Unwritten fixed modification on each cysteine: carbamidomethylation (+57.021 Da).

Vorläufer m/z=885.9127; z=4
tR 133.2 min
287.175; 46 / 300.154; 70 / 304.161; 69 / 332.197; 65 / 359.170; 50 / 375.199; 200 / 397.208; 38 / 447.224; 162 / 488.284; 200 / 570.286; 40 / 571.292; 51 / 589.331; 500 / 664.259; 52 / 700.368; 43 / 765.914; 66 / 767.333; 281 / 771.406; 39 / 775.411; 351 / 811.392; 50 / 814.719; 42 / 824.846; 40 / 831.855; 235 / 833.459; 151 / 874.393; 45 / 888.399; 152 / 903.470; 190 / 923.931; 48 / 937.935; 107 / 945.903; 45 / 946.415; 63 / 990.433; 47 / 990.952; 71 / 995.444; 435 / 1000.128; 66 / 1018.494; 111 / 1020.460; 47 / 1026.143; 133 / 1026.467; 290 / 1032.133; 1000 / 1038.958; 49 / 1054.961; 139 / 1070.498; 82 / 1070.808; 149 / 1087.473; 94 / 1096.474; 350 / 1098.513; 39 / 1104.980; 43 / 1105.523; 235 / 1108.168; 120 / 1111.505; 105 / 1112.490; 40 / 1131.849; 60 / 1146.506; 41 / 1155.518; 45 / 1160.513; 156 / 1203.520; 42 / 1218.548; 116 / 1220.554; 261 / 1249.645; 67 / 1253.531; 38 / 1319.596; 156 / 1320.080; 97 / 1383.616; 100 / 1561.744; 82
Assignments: 1032.133 (y27+++), 589.331 (y5), 995.444 (b10), 775.411 (y6), 1220.554 (y10), 1105.523 (y9), 488.284 (y4), 375.199 (y3), 903.470 (y7), 447.224 (b4), 1054.961 (b19++), 1108.168 (y29+++), 1218.548 (b22++), 1018.494 (y8), 1111.505 (b20++), 1383.616 (b25++), 1561.744 (y13), 300.154 (internal ALD), 304.161 (y2), 332.197 (b3), 1131.849 (y30+++), 571.292 (internal RERE), 923.931 (b17-H2O++), 990.433 (b18++), 1203.520 (y10-NH3), 397.208 (internal ALDP)
Putative peptide: FALDPGGSSYDRERESPDEIVDSDQWTLAER [firm, 99%]
Mods: none | Molecular formula: C151H226N42O57 | Matched intensity: 57% | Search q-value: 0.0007 | Order not shown by the fragments: P5-Y10, D11-D18, E30-R31

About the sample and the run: Organisms in this study: Caenorhabditis elegans and Homo sapiens. Proteins were proteolysed with trypsin. For these measurements the instrument was Q Exactive HF and fragmentation was done by HCD.